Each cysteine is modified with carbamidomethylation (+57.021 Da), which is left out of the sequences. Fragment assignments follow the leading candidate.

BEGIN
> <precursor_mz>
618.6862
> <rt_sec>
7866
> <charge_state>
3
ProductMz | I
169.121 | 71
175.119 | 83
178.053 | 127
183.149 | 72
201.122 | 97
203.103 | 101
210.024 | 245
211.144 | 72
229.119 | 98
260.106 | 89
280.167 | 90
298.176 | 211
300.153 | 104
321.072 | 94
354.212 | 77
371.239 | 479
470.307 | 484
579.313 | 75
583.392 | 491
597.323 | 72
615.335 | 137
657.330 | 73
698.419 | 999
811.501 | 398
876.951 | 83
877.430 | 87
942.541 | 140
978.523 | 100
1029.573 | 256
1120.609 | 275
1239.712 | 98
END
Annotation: 175.119 = y(1) | 371.239 = y(3) | 470.307 = y(4) | 583.392 = y(5) | 698.419 = y(6) | 811.501 = y(7) | 942.541 = y(8) | 1029.573 = y(9) | 1239.712 = y(11) | 203.103 = b(2) | 615.335 = b(6) | 354.212 = y(3)-NH3 | 298.176 = b(3)-H2O | 597.323 = b(6)-H2O | 183.149 = IP-CO internal | 201.122 = LS internal | 211.144 = IP internal | 229.119 = DI internal | 300.153 = LAD internal | 657.330 = PLSMLD internal
Candidates, best first:
1. TTLADIPLSMLDLVPVR (prob. 99%)
PTMs: none
Elemental formula: C83H144N20O25S
Calculated monoisotopic mass: 1853.0332 Da
Share of listed intensity explained: 77%
Backbone bonds with an ion: 10 of 16
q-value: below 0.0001
From protein: Luciferase-like monooxygenase (PA2483, Q9I0Z9)
Protein positions: 2-18
Residues whose order the peaks leave open: L3-I6, P7-L8, P15-V16

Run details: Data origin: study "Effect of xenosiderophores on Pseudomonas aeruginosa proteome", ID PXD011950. The sample derives from Pseudomonas aeruginosa PAO1. Cells lysed by sonication; protein precipitated with ammonium acetate in methanol, reduced, alkylated and digested with trypsin; nanoLC-MS/MS on an EASY-nLC 1000 with a Q Exactive Plus, label-free shotgun proteomics. Recorded for this sample: strain: PAO1; material: cell lysate; medium: iron-starvation medium. Enzymatic digestion was performed using trypsin.